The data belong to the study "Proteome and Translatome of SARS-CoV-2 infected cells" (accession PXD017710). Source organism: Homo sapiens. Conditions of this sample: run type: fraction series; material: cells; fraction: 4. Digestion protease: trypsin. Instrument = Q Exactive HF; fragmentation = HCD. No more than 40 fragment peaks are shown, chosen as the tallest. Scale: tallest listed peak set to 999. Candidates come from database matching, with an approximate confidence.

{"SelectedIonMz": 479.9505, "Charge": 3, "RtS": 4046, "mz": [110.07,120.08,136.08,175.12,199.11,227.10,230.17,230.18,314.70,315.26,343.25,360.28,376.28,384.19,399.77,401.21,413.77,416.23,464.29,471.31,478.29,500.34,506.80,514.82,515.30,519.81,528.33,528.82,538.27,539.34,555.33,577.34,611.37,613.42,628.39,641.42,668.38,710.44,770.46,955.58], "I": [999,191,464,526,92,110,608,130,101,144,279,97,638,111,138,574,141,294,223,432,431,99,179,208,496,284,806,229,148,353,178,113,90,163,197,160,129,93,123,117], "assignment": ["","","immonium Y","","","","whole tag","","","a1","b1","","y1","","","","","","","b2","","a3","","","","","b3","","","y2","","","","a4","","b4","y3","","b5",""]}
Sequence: [TMT6plex]-IQGIEEYK[TMT6plex] 99%
Modified residues: a TMT 6/10/11-plex tag on the N-terminus and a TMT 6/10/11-plex tag on K8
Chemical formula: C60[13C]8H110N12[15N]2O19
Calculated monoisotopic mass: 1436.8281 Da
Precursor error: +1.1 ppm
Cleavages seen: 7 of 7
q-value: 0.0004
Taxon: Homo sapiens
Stretches of unproven order: none